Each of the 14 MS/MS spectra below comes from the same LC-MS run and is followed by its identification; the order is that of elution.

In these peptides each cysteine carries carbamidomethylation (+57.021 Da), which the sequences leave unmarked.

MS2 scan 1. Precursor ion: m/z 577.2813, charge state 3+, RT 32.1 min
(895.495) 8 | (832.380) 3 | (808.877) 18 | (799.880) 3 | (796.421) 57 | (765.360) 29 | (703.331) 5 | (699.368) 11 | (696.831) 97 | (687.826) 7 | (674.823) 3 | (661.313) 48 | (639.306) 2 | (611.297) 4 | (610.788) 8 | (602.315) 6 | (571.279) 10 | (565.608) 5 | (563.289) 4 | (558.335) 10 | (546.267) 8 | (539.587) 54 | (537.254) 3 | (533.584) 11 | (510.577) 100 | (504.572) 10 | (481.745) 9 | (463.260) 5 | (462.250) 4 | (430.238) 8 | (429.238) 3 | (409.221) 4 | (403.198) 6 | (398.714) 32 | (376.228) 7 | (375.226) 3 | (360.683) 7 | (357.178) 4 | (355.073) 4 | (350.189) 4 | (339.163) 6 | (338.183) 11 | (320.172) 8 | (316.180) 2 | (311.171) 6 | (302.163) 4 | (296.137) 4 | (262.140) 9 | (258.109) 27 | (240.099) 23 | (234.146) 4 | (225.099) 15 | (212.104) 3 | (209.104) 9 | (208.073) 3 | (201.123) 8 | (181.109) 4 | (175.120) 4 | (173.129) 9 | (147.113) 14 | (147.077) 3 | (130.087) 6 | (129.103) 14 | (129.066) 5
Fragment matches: {"y_1": 175.12, "y_5^2": 360.68, "y_7^2": 481.75, "y_8^2": 546.27, "y_9^2": 610.79, "y_10^2": 661.31, "y_11^2": 696.83, "y_12^2": 765.36, "y_12^3": 510.58, "y_13^2": 808.88, "y_13^3": 539.59, "b_2": 201.12, "b_3": 338.18, "b_4": 409.22, "b_6": 639.31, "y_5-NH3": 703.33, "y_6-NH3": 832.38, "y_11-H2O^2": 687.83, "b_3-H2O": 320.17, "a_2": 173.13, "parent-H2O^3": 571.28, "int(SHA)": 296.14}
Best match: ISHATEELETCRQR
Reliability: 99%
Elemental formula: C69H116N24O26S; Cleavages seen: 9 of 13; Protein: Melanoma inhibitory activity protein 2 (Mia2, Q91ZV0); Species: Mus musculus; Precursor neutral mass: 1728.822 Da
Another precursor seems to contribute: EQVPPPAAESK (2+), giving y_1 147.11, y_2 234.15, b_2 258.11, b_3 357.18, y_6 602.32, y_7 699.37, y_8 796.42, y_9 895.50

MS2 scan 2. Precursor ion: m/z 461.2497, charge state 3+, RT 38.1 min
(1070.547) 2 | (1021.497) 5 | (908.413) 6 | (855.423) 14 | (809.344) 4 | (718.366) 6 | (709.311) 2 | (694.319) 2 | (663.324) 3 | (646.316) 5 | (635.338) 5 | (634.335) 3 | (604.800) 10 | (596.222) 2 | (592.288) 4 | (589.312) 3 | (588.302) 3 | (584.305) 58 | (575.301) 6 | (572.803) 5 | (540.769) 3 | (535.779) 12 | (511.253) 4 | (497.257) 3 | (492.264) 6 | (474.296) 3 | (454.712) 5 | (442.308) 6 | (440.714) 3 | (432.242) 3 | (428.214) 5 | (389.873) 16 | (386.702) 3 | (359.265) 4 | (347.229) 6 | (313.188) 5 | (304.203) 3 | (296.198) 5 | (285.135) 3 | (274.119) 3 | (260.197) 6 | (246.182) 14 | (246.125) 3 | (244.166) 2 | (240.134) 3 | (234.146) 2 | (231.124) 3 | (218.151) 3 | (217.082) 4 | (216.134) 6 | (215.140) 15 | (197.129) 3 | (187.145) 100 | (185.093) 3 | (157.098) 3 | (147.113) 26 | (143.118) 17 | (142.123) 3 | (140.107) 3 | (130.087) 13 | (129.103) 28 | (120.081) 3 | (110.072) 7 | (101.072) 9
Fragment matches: {"y_1": 147.11, "y_2": 260.20, "y_3": 359.27, "y_4": 474.30, "y_5": 589.31, "y_6": 718.37, "y_7": 855.42, "y_7^2": 428.21, "y_8^2": 492.26, "y_9": 1070.55, "y_9^2": 535.78, "y_10^2": 584.31, "y_10^3": 389.87, "b_2": 215.14, "y_1-H2O": 129.10, "y_1-NH3": 130.09, "y_10-H2O^2": 575.30, "b_2-H2O": 197.13, "a_2": 187.15, "int(PS-CO)": 157.10, "int(PS)": 185.09, "int(SK)": 216.13, "int(PSK)": 313.19, "int(PSKHED)": 694.32, "H immonium": 110.07}
Best match: TLPSKHEDDVLK
Reliability: 99%
Elemental formula: C60H100N16O21; Cleavages seen: 10 of 11; Protein: Cytochrome P450 CYP4F15 (Cyp4f15, Q99N18); Species: Mus musculus; Precursor neutral mass: 1380.727 Da

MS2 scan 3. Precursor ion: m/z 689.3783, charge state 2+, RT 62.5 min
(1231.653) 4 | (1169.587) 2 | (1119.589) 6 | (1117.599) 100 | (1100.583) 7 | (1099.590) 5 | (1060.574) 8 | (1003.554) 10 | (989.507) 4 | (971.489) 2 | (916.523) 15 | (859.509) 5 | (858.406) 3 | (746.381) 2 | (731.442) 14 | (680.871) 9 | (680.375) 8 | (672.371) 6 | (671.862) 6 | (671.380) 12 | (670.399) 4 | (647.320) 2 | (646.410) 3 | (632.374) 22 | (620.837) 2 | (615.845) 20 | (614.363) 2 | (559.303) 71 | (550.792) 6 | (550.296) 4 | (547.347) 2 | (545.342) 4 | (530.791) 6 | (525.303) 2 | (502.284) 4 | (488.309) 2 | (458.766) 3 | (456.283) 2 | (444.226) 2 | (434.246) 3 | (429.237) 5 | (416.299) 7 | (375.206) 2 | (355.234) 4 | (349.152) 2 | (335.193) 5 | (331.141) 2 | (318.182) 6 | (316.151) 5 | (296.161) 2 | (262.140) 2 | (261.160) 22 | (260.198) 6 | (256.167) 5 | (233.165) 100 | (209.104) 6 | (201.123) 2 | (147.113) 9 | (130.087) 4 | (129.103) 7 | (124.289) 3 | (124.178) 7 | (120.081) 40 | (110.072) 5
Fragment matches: {"y_1": 147.11, "y_2": 260.20, "y_3": 416.30, "y_4": 545.34, "y_5": 632.37, "y_6": 731.44, "y_7": 859.51, "y_8": 916.52, "y_8^2": 458.77, "y_9": 1003.55, "y_9^2": 502.28, "y_10": 1060.57, "y_10^2": 530.79, "y_11": 1117.60, "y_11^2": 559.30, "y_12^2": 615.85, "b_2": 261.16, "b_3": 318.18, "b_4": 375.21, "b_7": 647.32, "b_8": 746.38, "b_12": 1231.65, "y_1-H2O": 129.10, "y_1-NH3": 130.09, "y_5-H2O": 614.36, "y_11-H2O": 1099.59, "y_11-H2O^2": 550.30, "y_11-NH3^2": 550.79, "b_5-H2O": 444.23, "a_2": 233.17, "parent-H2O^2": 680.38, "parent-NH3^2": 680.87, "int(VSE)": 316.15, "F immonium": 120.08}
Best match: FIGGSGQVSERIK
Reliability: 99%
Elemental formula: C60H100N18O19; Cleavages seen: 12 of 12; Protein: Amine oxidase [flavin-containing] B (Maob, Q8BW75); Species: Mus musculus; Precursor neutral mass: 1376.742 Da

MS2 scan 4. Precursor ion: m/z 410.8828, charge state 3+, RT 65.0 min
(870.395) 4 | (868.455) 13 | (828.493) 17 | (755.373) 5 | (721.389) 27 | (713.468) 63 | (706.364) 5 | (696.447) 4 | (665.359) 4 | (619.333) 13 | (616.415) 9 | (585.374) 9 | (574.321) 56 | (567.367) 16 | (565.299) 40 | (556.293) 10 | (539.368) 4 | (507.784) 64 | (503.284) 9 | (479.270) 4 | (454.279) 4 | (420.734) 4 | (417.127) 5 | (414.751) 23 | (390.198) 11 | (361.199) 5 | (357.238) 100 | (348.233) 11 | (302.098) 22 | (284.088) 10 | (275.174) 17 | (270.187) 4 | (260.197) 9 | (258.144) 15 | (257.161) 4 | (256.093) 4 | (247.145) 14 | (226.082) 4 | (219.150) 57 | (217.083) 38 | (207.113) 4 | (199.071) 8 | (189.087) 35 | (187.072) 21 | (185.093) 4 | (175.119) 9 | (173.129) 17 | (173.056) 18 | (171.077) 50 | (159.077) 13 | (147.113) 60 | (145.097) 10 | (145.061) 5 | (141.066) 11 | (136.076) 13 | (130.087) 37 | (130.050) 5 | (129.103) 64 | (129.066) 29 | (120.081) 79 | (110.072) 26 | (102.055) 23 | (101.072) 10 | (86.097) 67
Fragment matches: {"y_1": 147.11, "y_2": 260.20, "y_5": 616.42, "y_6": 713.47, "y_6^2": 357.24, "y_7": 828.49, "y_7^2": 414.75, "y_8^2": 479.27, "y_9^2": 507.78, "y_10^2": 565.30, "b_2": 217.08, "y_1-H2O": 129.10, "y_1-NH3": 130.09, "y_6-NH3": 696.45, "y_6-H2O^2": 348.23, "y_10-H2O^2": 556.29, "b_2-H2O": 199.07, "b_3-H2O": 256.09, "a_2": 189.09, "int(DG-CO)": 145.06, "int(GE-CO)": 159.08, "int(DG)": 173.06, "int(PS)": 185.09, "int(GE)": 187.07, "int(DGE-H2O)": 284.09, "int(DGE)": 302.10, "int(DGED)": 417.13, "int(PSRL)": 454.28, "L/I immonium": 86.10, "E immonium": 102.06}
Best match: TDGEDPSRLLK
Reliability: 99%
Elemental formula: C51H87N15O20; Cleavages seen: 8 of 10; Protein: 5-aminolevulinate synthase, non-specific, mitochondrial (Alas1, Q8VC19); Species: Mus musculus; Precursor neutral mass: 1229.627 Da

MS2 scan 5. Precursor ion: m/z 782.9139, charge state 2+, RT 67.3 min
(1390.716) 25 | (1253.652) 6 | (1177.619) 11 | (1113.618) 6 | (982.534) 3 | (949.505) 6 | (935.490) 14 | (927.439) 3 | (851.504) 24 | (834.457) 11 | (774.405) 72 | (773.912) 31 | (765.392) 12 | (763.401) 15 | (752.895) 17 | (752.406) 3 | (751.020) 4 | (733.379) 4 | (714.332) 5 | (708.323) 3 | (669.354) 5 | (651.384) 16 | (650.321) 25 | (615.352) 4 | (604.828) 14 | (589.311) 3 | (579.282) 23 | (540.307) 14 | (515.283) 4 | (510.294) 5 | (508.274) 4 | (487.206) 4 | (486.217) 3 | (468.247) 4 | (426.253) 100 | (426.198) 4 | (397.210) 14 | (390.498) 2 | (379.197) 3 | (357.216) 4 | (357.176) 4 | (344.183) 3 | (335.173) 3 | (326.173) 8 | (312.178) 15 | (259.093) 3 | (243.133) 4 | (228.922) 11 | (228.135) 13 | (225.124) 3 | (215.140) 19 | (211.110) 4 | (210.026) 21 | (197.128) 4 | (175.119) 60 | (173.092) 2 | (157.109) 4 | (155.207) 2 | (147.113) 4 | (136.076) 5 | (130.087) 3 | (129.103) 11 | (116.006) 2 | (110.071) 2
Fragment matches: {"y_1": 175.12, "y_2": 312.18, "y_7": 851.50, "y_7^2": 426.25, "y_9^2": 540.31, "y_10^2": 604.83, "y_11^2": 669.35, "y_12^2": 733.38, "b_2": 228.14, "b_3": 357.18, "b_4": 486.22, "b_6": 714.33, "b_8": 927.44, "b_11": 1253.65, "b_12": 1390.72, "y_1-H2O": 157.11, "y_4-NH3": 508.27, "y_8-NH3": 949.51, "b_2-NH3": 211.11, "parent-H2O^2": 773.91, "parent-NH3^2": 774.41, "int(EI-CO)": 215.14, "int(EI-H2O)": 225.12, "int(EI)": 243.13, "int(EE)": 259.09, "int(EEID)": 487.21, "H immonium": 110.07}
Best match: VQEEIDNVIGRHR
Reliability: 99%
Elemental formula: C65H109N23O22; Cleavages seen: 8 of 12; Precursor neutral mass: 1563.813 Da

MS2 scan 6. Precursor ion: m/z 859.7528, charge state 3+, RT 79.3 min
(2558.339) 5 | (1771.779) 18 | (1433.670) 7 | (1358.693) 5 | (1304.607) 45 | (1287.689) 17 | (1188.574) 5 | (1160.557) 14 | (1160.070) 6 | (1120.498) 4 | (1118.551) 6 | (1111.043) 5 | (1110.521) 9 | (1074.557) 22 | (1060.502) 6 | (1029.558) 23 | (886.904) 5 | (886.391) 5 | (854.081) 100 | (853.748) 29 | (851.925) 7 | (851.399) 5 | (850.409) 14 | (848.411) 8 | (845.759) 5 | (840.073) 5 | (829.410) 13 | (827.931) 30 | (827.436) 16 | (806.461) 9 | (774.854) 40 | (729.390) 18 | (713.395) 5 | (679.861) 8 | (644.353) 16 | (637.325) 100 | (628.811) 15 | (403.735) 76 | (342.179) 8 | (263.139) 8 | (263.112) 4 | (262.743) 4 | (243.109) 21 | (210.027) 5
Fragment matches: {"y_6": 806.46, "y_6^2": 403.74, "y_10^2": 637.33, "y_12^2": 774.85, "y_18^2": 1118.55, "b_2": 243.11, "b_3": 342.18, "b_9": 1029.56, "b_11": 1304.61, "b_15": 1771.78, "b_15^2": 886.39, "y_10-NH3^2": 628.81, "y_17-NH3^2": 1060.50, "parent-H2O^3": 853.75, "parent-NH3^3": 854.08}
Best match: NQVVFARVDCDQHSDIAQRYR
Reliability: 90%
Elemental formula: C108H169N37O35S; Cleavages seen: 5 of 20; Protein: Endoplasmic reticulum resident protein 44 (Erp44, Q9D1Q6); Species: Mus musculus; Precursor neutral mass: 2576.237 Da

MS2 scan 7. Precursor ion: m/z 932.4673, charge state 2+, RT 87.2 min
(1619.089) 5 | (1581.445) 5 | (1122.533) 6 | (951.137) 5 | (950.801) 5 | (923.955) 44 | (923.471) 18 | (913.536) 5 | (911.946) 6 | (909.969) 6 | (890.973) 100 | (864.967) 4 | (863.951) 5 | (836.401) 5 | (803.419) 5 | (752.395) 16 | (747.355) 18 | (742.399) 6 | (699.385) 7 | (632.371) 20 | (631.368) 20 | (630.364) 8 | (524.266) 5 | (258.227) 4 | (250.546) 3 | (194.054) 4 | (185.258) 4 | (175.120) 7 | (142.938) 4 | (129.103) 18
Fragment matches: {"y_1": 175.12, "y_3": 524.27, "y_8": 1122.53, "y_11^2": 747.36, "b_6": 742.40, "b_13-H2O^2": 836.40, "parent-NH3^2": 923.96}
Best match: KLEELEPESREYWR
Reliability: 90%
Elemental formula: C83H126N22O27; Cleavages seen: 4 of 13; Protein: Large ribosomal subunit protein mL54 (Mrpl54, Q9CPW3); Species: Mus musculus; Precursor neutral mass: 1862.920 Da

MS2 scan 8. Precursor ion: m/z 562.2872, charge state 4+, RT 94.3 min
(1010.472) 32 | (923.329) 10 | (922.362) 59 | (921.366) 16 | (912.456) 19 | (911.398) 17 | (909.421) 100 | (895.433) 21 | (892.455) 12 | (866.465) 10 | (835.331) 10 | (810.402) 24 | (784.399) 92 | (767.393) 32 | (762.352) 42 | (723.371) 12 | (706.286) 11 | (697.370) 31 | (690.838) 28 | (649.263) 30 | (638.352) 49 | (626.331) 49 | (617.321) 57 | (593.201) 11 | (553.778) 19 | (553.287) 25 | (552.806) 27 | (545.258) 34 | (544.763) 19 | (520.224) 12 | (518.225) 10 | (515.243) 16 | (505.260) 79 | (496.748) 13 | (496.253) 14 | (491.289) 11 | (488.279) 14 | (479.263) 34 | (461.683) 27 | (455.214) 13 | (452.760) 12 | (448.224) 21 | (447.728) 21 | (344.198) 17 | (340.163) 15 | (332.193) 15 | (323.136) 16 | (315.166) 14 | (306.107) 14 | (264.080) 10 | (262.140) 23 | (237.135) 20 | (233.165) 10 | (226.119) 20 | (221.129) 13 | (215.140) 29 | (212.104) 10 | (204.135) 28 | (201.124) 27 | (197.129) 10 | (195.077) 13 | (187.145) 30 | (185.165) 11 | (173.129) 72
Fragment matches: {"y_5": 491.29, "y_6": 638.35, "y_7": 767.39, "y_8": 866.47, "b_2": 237.14, "b_8^2": 452.76, "b_9^2": 488.28, "b_10^2": 552.81, "b_11^2": 617.32, "b_12^2": 690.84}
Best match: VHGLRNVQAEEM(+15.99)VEFSSGLK
Reliability: 90%
Elemental formula: C96H156N28O32S; Cleavages seen: 9 of 19; Protein: ATP synthase F(1) complex subunit alpha, mitochondrial (Atp5f1a, Q03265); Species: Mus musculus; Precursor neutral mass: 2245.120 Da

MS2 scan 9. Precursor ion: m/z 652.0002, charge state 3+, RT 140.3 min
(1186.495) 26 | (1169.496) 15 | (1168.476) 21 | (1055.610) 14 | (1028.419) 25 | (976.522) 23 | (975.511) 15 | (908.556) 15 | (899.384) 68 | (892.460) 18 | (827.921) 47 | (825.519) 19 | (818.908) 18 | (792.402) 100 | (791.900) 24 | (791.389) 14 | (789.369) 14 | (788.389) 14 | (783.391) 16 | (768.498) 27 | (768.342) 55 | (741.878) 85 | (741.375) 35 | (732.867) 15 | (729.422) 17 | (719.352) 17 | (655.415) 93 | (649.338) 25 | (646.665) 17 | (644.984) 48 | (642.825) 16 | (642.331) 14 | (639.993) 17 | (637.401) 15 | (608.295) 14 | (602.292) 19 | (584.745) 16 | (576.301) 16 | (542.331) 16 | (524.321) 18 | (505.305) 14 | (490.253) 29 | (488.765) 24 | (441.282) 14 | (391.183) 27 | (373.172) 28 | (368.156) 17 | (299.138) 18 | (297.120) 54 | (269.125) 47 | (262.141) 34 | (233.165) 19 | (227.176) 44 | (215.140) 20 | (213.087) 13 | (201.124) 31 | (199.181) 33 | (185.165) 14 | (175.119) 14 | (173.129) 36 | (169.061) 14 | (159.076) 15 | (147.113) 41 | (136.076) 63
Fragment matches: {"y_1": 147.11, "y_2": 262.14, "y_3": 391.18, "y_4": 490.25, "y_6": 768.34, "y_7": 899.38, "y_8": 1028.42, "y_10": 1186.50, "b_4": 441.28, "b_5": 542.33, "b_6": 655.42, "b_7": 768.50, "b_8": 825.52, "b_10": 1055.61, "b_13^2": 732.87, "y_3-H2O": 373.17, "y_10-H2O": 1168.48, "y_10-H2O^2": 584.75, "b_5-H2O": 524.32, "b_6-H2O": 637.40, "b_9-H2O": 908.56, "b_12-H2O^2": 642.33, "b_12-NH3^2": 642.83, "int(GT)": 159.08, "int(LL-CO)": 199.18, "int(LT)": 215.14, "int(LL)": 227.18, "Y immonium": 136.08}
Best match: KAQLTLLGTEMDYVEDK
Reliability: 99%
Elemental formula: C85H140N20O30S; Cleavages seen: 12 of 16; Precursor neutral mass: 1952.979 Da

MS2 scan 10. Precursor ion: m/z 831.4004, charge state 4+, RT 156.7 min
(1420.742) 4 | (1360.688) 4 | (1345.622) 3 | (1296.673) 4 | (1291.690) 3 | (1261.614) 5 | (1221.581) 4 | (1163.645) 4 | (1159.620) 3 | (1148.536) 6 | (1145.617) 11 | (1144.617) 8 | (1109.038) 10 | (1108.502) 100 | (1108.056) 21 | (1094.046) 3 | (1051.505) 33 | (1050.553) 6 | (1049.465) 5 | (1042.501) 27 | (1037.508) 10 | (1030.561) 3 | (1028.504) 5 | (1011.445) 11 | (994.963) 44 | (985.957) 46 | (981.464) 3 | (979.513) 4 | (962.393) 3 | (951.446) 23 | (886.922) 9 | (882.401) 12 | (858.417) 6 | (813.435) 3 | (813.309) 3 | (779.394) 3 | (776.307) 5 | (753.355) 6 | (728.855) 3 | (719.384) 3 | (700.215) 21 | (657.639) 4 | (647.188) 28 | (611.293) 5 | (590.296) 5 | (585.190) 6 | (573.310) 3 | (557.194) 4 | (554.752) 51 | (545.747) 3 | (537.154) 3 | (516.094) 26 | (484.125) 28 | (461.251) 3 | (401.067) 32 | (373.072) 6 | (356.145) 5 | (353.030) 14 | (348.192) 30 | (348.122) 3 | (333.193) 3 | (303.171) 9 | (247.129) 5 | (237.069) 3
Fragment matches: {"y_2": 333.19, "y_3": 461.25, "y_4": 590.30, "y_5": 753.36, "y_6": 882.40, "y_7": 1011.45, "y_8": 1108.50, "y_8^2": 554.75, "y_9": 1221.58, "y_9^2": 611.29, "b_6": 719.38, "b_9": 1030.56, "b_10": 1159.62, "b_11": 1296.67, "b_12^2": 728.86, "b_15^2": 858.42, "b_16^2": 886.92, "b_17^2": 951.45, "b_18^2": 994.96, "b_19^2": 1051.51, "b_20^2": 1108.06, "y_8-H2O^2": 545.75, "b_18-H2O^2": 985.96, "b_19-H2O^2": 1042.50, "int(PEE)": 356.15, "int(PEEYEQ)": 776.31}
Best match: TSNLRFPTLEHCTTGGESLLPEEYEQWK
Reliability: 99%
Elemental formula: C146H220N38O49S; Cleavages seen: 17 of 27; Protein: Acyl-coenzyme A synthetase ACSM1, mitochondrial (Acsm1, Q91VA0); Species: Mus musculus; Precursor neutral mass: 3321.572 Da
Another precursor seems to contribute: NQEQLAAELAEFTAK (2+), giving y_9 979.51, y_10 1050.55, y_12 1291.69, y_13 1420.74

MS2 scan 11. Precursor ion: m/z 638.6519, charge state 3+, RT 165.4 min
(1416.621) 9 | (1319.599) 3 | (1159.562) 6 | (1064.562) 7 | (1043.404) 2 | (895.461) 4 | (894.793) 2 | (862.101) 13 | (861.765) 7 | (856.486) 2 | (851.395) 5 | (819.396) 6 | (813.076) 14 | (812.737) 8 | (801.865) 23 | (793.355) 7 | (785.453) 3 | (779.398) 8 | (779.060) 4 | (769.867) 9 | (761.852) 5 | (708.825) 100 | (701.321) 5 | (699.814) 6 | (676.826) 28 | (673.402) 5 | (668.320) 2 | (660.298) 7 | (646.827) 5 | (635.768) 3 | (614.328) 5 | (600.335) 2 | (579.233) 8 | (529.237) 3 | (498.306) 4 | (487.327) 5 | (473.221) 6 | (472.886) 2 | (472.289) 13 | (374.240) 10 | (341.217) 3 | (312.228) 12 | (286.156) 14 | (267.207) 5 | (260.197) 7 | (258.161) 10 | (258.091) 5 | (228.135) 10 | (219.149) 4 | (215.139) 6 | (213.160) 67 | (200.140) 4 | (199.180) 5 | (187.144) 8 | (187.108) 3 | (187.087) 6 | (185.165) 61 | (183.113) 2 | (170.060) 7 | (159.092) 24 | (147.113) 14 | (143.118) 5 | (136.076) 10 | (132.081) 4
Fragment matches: {"y_1": 147.11, "y_2": 260.20, "y_3": 374.24, "y_4": 487.33, "y_5": 673.40, "y_9": 1159.56, "y_10": 1319.60, "y_10^2": 660.30, "y_11^2": 708.83, "y_12^2": 801.87, "y_13^2": 851.40, "b_2": 213.16, "b_3": 312.23, "b_4": 498.31, "y_11-CH4SO^2": 676.83, "y_11-H2O^2": 699.81, "y_12-CH4SO^2": 769.87, "y_12-NH3^2": 793.36, "y_13-CH4SO^2": 819.40, "b_12-H2O^2": 761.85, "a_2": 185.17, "int(LN-CO)": 200.14, "int(LN)": 228.14, "int(PC)": 258.09, "int(VW-CO)": 258.16, "int(VW)": 286.16, "int(LNL)": 341.22, "W immonium": 159.09}
Best match: VLVWPCDM(+15.99)SHWLNLK
Reliability: 99%
Elemental formula: C88H132N22O22S2; Cleavages seen: 10 of 14; Protein: UDP-glucuronosyltransferase 2A3 (Ugt2a3, Q8BWQ1); Species: Mus musculus; Precursor neutral mass: 1912.934 Da

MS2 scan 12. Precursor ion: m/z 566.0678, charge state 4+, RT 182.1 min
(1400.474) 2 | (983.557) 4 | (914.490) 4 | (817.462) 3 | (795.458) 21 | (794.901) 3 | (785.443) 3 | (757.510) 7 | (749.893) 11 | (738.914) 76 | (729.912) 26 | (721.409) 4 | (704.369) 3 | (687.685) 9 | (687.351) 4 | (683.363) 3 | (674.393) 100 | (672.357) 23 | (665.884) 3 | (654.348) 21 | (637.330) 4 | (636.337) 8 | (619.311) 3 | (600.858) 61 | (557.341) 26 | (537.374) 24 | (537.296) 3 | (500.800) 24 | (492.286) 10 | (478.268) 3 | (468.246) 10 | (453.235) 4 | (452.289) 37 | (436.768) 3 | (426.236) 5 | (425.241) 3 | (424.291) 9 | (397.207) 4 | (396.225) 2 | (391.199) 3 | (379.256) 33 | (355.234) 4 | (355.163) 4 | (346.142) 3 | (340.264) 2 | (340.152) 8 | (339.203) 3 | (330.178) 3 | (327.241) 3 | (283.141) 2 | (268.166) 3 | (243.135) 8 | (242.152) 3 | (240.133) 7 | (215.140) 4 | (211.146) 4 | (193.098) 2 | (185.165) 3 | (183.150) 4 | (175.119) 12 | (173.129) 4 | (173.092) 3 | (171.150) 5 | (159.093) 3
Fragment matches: {"y_1": 175.12, "y_6": 757.51, "y_6^2": 379.26, "y_7^2": 436.77, "y_8^2": 500.80, "y_9^2": 557.34, "y_10^2": 600.86, "y_11^2": 674.39, "y_12^2": 738.91, "y_13^2": 795.46, "b_6": 672.36, "b_7": 785.44, "b_8": 914.49, "y_8-NH3": 983.56, "y_8-NH3^2": 492.29, "y_11-NH3^2": 665.88, "y_12-H2O^2": 729.91, "b_2-H2O": 240.13, "b_4-H2O": 468.25, "b_6-H2O": 654.35, "int(IE-CO)": 215.14, "int(IQ)": 242.15, "int(IE)": 243.14}
Best match: EKLDSVIEFSIQDSLLIRR
Reliability: 99%
Elemental formula: C100H169N27O32; Cleavages seen: 9 of 18; Protein: Adenylate kinase 2, mitochondrial (Ak2, Q9WTP6); Species: Mus musculus; Precursor neutral mass: 2260.242 Da

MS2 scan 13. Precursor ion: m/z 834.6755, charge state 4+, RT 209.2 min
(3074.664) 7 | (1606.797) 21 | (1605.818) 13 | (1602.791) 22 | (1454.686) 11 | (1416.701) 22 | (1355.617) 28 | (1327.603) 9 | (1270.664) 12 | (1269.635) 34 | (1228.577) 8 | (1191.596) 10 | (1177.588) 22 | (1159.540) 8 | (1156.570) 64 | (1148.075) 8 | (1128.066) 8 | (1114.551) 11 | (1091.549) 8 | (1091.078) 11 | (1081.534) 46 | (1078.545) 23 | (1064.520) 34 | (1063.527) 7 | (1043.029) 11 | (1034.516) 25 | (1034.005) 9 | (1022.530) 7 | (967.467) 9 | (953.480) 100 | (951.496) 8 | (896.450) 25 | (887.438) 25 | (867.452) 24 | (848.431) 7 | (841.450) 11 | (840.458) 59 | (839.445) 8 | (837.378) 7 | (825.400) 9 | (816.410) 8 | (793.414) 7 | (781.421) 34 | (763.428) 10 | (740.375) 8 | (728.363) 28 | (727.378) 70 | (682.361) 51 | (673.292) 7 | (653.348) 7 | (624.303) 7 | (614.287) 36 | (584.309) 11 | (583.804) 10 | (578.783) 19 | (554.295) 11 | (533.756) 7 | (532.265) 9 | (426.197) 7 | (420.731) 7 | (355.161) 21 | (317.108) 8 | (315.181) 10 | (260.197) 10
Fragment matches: {"y_2": 260.20, "y_6": 682.36, "y_7": 781.42, "y_8": 896.45, "y_9": 953.48, "y_10": 1081.53, "y_15": 1605.82, "y_16^2": 867.45, "y_18^2": 1034.01, "y_20^2": 1148.08, "y_21^2": 1191.60, "y_27^3": 1022.53, "b_5": 614.29, "b_6": 727.38, "b_7": 840.46, "b_7^2": 420.73, "b_10": 1156.57, "b_10^2": 578.78, "b_11": 1269.64, "b_12": 1416.70, "b_13": 1602.79, "b_17^2": 1043.03, "b_18^2": 1078.55, "b_19^2": 1128.07, "y_7-H2O": 763.43, "y_10-H2O": 1063.53, "y_10-NH3": 1064.52, "y_10-H2O^2": 532.27, "y_17-H2O^2": 951.50, "b_17-NH3^2": 1034.52, "int(WK)": 315.18, "int(NSD)": 317.11, "int(PQE)": 355.16, "int(PQEA)": 426.20}
Best match: NRDDLLLNSDIFWKPQEAVQGDVGSFMIK
Reliability: 99%
Elemental formula: C149H231N39O46S; Cleavages seen: 19 of 28; Protein: 2-hydroxyacyl-CoA lyase 2 (Ilvbl, Q8BU33); Species: Mus musculus; Precursor neutral mass: 3334.673 Da

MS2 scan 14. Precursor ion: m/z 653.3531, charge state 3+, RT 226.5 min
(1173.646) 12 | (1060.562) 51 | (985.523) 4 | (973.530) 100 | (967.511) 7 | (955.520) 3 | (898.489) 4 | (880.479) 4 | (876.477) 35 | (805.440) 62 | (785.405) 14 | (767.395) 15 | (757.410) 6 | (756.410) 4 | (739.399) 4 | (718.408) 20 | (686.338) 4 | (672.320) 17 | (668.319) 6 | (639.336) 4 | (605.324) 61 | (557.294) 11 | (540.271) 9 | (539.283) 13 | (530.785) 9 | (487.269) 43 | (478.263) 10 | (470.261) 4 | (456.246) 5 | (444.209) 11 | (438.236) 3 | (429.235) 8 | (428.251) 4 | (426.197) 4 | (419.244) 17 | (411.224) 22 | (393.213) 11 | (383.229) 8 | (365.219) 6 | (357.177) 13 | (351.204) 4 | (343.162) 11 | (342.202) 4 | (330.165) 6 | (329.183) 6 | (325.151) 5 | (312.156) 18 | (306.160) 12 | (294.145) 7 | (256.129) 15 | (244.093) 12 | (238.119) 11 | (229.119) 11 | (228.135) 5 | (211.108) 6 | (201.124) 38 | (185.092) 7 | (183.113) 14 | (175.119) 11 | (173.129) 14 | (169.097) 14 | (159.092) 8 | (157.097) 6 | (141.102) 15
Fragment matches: {"y_1": 175.12, "y_2": 306.16, "y_3": 419.24, "y_4": 605.32, "y_5": 718.41, "y_6": 805.44, "y_7": 876.48, "y_8": 973.53, "y_8^2": 487.27, "y_9": 1060.56, "y_9^2": 530.79, "y_10": 1173.65, "b_2": 229.12, "b_3": 330.17, "b_4": 429.24, "b_5": 557.29, "b_6": 672.32, "b_7": 785.41, "b_8": 898.49, "b_9": 985.52, "y_8-H2O": 955.52, "y_8-H2O^2": 478.26, "y_13-H2O^2": 756.41, "b_2-H2O": 211.11, "b_3-H2O": 312.16, "b_4-H2O": 411.22, "b_5-H2O": 539.28, "b_5-NH3": 540.27, "b_7-H2O": 767.40, "b_8-H2O": 880.48, "b_9-H2O": 967.51, "a_2": 201.12, "a_7": 757.41, "int(PA-CO)": 141.10, "int(SP-CO)": 157.10, "int(PA)": 169.10, "int(SP)": 185.09, "int(VQ)": 228.14, "int(SPA-H2O)": 238.12, "int(QD)": 244.09, "int(SPA)": 256.13, "int(TVQ)": 329.18, "int(DLL)": 342.20, "int(VQD)": 343.16, "int(QDL)": 357.18, "int(VTVQ)": 428.25, "int(TVQD)": 444.21, "int(VQDL)": 456.25, "int(QDLL)": 470.26, "W immonium": 159.09}
Best match: EVTVQDLLSPASIWLMR
Reliability: 99%
Elemental formula: C88H144N22O26S; Cleavages seen: 15 of 16; Precursor neutral mass: 1957.037 Da

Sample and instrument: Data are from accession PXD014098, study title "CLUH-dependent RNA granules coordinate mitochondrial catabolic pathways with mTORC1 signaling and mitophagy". Species of origin: Mus musculus. Protease used: trypsin. Acquisition details: instrument Q Exactive, fragmentation HCD.